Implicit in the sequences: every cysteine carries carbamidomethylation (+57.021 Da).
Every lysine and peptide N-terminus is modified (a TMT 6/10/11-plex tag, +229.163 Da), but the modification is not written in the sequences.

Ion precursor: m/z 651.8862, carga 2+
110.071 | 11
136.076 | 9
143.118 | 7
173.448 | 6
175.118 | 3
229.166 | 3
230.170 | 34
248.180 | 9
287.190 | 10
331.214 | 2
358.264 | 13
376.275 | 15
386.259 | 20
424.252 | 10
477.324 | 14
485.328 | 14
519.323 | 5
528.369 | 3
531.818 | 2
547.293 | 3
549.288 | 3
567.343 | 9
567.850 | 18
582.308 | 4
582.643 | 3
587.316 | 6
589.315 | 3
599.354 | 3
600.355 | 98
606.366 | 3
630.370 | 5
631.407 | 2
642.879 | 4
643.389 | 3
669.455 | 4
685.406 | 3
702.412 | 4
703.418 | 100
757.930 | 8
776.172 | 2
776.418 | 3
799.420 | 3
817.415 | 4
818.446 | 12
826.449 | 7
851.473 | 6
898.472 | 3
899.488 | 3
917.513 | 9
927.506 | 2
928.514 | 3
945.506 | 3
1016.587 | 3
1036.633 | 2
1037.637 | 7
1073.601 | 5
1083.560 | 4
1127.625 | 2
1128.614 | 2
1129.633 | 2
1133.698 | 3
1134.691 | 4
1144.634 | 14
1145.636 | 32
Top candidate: GVVDPETK [99%]
Modified residues: only the fixed ones; Theoretical neutral mass: 1301.7597 Da; Precursor mass error: -1.4 ppm; Share of listed intensity explained: 59%; Bonds covered: 7 of 7; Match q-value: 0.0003; Residues the ladder does not order: none
Identified fragments: cleaved tag at 230.170; b1 at 287.190; a2 at 358.264; y1 at 376.275; b2 at 386.259; y2 at 477.324; b3 at 485.328; b4 at 600.355; y3 at 606.366; precursor-H2O²⁺ at 642.879; y4-H2O at 685.406; y4 at 703.418; y5 at 818.446; b6 at 826.449; y6 at 917.513; b7 at 927.506; b7 13C at 928.514; y7 at 1016.587

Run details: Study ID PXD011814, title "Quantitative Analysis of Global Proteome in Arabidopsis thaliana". Organism of origin: Arabidopsis thaliana. Sample conditions: material: seedling. Enzyme used for proteolysis: trypsin. Spectra were recorded on Q Exactive using HCD fragmentation.